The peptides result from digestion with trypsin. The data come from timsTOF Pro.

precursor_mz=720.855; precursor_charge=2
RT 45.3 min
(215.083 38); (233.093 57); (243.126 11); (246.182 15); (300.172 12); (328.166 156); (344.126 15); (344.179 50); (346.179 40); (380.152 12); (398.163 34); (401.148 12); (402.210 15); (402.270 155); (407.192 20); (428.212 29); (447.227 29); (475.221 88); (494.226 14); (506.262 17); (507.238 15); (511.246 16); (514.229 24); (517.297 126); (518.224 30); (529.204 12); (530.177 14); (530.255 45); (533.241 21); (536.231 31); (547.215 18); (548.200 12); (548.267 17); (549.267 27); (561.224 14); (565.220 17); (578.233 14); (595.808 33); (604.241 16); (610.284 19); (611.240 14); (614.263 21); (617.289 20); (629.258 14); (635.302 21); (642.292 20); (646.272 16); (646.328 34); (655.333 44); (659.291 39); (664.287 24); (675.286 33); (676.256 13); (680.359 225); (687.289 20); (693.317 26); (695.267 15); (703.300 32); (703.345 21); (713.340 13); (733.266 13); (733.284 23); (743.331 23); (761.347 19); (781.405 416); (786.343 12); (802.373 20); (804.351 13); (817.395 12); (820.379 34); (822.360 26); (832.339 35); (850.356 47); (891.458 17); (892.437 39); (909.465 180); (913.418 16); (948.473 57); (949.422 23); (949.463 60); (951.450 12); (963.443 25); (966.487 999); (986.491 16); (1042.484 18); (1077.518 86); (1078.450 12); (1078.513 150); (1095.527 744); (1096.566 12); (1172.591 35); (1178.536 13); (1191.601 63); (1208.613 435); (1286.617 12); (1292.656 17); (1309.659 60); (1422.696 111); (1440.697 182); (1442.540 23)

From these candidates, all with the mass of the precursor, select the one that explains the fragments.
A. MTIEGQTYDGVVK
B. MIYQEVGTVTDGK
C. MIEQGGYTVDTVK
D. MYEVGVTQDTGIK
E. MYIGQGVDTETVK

MTIEGQTYDGVVK, candidate A. Compare the matched b and y ions: 16 for A, 2 for B, 3 for C, 2 for D and 3 for E.

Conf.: almost certain
Fragment annotation:
215.083 b2-H2O
233.093 b2
246.182 y2
328.166 b3-H2O
344.179 int. TIE
346.179 b3
402.270 y4
428.212 int. IEGQ
447.227 a4
475.221 b4
514.229 b5-H2O
517.297 y5
548.267 y10++
595.808 y11-H2O++
642.292 b6-H2O
646.328 y12-H2O++
655.333 y12++
680.359 y6
743.331 b7-H2O
761.347 b7
781.405 y7
891.458 y8-H2O
892.437 y8-NH3
909.465 y8
948.473 y9-H2O
949.463 y9-NH3
966.487 y9
1077.518 y10-H2O
1078.450 b10-H2O
1095.527 y10
1208.613 y11
1309.659 y12
1440.697 parent